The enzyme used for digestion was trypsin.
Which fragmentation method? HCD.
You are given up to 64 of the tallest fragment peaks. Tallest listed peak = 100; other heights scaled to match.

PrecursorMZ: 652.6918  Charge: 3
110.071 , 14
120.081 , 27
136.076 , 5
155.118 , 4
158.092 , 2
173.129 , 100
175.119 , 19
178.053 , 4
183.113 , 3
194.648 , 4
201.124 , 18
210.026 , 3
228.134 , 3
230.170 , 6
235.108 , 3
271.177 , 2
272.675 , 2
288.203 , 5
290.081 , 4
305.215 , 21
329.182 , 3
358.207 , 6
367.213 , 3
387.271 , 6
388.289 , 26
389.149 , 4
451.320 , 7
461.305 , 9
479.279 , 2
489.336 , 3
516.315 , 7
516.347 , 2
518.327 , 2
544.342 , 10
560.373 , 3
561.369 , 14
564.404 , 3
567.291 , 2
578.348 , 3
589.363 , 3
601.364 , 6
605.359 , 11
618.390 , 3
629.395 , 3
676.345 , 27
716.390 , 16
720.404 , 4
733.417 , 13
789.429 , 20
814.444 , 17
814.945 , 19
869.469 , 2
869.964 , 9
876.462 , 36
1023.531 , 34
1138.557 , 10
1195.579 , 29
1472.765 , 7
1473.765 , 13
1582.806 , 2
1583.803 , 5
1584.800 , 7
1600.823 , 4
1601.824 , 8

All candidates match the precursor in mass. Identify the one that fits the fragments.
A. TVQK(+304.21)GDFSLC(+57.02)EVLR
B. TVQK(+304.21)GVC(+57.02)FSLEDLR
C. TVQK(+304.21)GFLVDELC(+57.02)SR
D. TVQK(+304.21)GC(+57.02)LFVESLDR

A. Per candidate, the matched b and y ions number 13 for A, 7 for B, 7 for C and 6 for D.

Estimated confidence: 99%
Fragment assignments:
173.129 → a2
876.462 → y7
1023.531 → y8
1195.579 → y10
676.345 → y5
120.081 → immonium F
305.215 → cleaved tag
789.429 → y6
814.945 → y11(2+) iso1
175.119 → y1
201.124 → b2
814.444 → y11(2+)
561.369 → internal QK(+304.21)
733.417 → internal QK(+304.21)GD
605.359 → internal K(+304.21)GD
1138.557 → y9
869.964 → y12-NH3(2+)
516.315 → y4
387.271 → y3
288.203 → y2
389.149 → internal C(+57.02)EV
290.081 → internal C(+57.02)E
235.108 → internal FS
228.134 → internal VQ
329.182 → b3
183.113 → b2-H2O
618.390 → internal QK(+304.21)G
869.469 → y12-H2O(2+)
271.177 → y2-NH3
158.092 → y1-NH3